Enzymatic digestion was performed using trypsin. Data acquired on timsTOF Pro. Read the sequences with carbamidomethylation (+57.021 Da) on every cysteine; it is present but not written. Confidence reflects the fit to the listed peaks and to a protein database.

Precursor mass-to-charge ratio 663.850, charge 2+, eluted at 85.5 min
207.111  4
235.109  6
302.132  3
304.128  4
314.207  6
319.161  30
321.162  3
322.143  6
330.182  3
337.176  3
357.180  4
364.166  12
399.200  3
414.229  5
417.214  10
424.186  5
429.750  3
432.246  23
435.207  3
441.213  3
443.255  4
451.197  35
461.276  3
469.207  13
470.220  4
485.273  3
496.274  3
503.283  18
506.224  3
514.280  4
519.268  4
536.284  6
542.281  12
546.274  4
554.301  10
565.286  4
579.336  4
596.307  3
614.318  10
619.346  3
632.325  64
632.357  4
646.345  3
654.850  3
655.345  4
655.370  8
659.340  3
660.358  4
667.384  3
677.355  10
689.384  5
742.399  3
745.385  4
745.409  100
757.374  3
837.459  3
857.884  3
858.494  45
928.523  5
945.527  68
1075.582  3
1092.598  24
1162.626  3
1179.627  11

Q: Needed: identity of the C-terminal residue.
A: Lysine (K).

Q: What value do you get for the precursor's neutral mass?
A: 1325.685 Da, the result of (m/z minus 1.00728) times 2.

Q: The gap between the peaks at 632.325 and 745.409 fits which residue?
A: The observed gap, 113.084, agrees with the residue mass of leucine or isoleucine (L/I), 113.084.

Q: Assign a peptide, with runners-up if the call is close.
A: FSFSILEALN(deam)GK - 95%

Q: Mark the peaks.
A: 207.11 (a(2)), 235.11 (b(2)), 302.13 (y(3)-17), 314.21 (int SIL), 319.16 (y(3)), 357.18 (int ALN(deam)G), 364.17 (b(3)-18), 429.75 (y(8)(2+)), 432.25 (y(4)), 441.21 (a(4)), 451.20 (b(4)-18), 461.28 (int FSIL), 469.21 (b(4)), 503.28 (y(5)), 614.32 (y(6)-18), 632.33 (y(6)), 654.85 (precursor-18(2+)), 655.35 (precursor-18(2+) 13C), 745.41 (y(7)), 858.49 (y(8)), 945.53 (y(9)), 1092.60 (y(10)), 1179.63 (y(11))

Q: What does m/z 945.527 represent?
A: The ion observed at m/z 945.527 is y(9). It represents the last 9 residues (SILEALNGK), charge 1+.

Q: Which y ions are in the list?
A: y3, y4, y5, y6, y7, y8, y9, y10 and y11.

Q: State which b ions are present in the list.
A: b2 and b4.